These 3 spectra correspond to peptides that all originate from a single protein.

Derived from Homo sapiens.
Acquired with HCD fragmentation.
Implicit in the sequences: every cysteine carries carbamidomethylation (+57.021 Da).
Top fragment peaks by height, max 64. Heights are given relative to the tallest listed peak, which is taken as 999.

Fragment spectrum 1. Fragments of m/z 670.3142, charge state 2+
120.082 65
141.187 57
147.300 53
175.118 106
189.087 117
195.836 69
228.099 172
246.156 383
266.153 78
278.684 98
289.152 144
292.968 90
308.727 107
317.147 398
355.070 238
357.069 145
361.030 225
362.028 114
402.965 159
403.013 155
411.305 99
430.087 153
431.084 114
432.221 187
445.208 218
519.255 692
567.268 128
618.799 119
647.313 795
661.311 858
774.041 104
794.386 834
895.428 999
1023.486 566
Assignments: 175.118 y1 +R, 246.156 y2 +A, 432.221 y4 +AD, 519.255 y5 +S, 647.313 y6 +Q, 794.386 y7 +F, 895.428 y8 +T, 1023.486 y9 +Q, 189.087 b2 +ST, 317.147 b4 +GA, 445.208 b5 +Q, 567.268 y11-H2O++, 228.099 b3-H2O, 289.152 a4, 661.311 parent-H2O++, 120.082 imm(F)
Match: STGAQTFQSADAR
Posterior probability: 0.99

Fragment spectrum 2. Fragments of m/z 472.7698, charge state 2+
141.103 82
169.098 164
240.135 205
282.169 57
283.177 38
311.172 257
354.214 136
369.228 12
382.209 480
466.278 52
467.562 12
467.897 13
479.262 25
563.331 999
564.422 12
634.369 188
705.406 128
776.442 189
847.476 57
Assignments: 369.228 y3 +PPR, 466.278 y4 +P, 563.331 y5 +P, 282.169 y5++, 634.369 y6 +A, 705.406 y7 +A, 776.442 y8 +A, 847.476 y9 +A, 169.098 b2 +PA, 240.135 b3 +A, 311.172 b4 +A, 382.209 b5 +A, 479.262 b6 +P, 141.103 a2, 283.177 a4, 354.214 a5
Match: PAAAAPPPPR
Posterior probability: 0.99

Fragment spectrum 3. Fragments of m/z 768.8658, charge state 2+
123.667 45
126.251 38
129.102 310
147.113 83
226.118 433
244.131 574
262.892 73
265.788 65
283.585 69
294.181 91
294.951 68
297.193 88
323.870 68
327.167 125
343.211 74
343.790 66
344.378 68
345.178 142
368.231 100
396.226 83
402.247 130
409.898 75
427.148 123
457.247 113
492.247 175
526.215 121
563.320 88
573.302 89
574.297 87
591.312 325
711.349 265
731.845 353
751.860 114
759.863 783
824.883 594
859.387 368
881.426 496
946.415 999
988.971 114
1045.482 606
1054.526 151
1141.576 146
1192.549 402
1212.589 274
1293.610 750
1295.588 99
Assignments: 147.113 y1 +K, 294.181 y2 +F, 457.247 y3 +Y, 859.387 y7, 946.415 y8 +S, 1045.482 y9 +V, 1192.549 y10 +F, 1293.610 y11 +T, 711.349 y12++ +K, 244.131 b2 +N(+0.98)K, 345.178 b3 +T, 492.247 b4 +F, 591.312 b5 +V, 129.102 y1-H2O, 226.118 b2-H2O, 327.167 b3-H2O, 573.302 b5-H2O, 574.297 b5-NH3, 563.320 a5, 759.863 parent-H2O++
Match: N(+0.98)KTFVSGSEEYFK
Posterior probability: 0.99

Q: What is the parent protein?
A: Sodium- and chloride-dependent glycine transporter 2 (SLC6A5, Q9Y345).

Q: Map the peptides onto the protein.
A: PAAAAPPPPR (41-50), STGAQTFQSADAR (56-68), NKTFVSGSEEYFK (364-376).

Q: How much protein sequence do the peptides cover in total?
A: Covered residues: 36/797 (5%).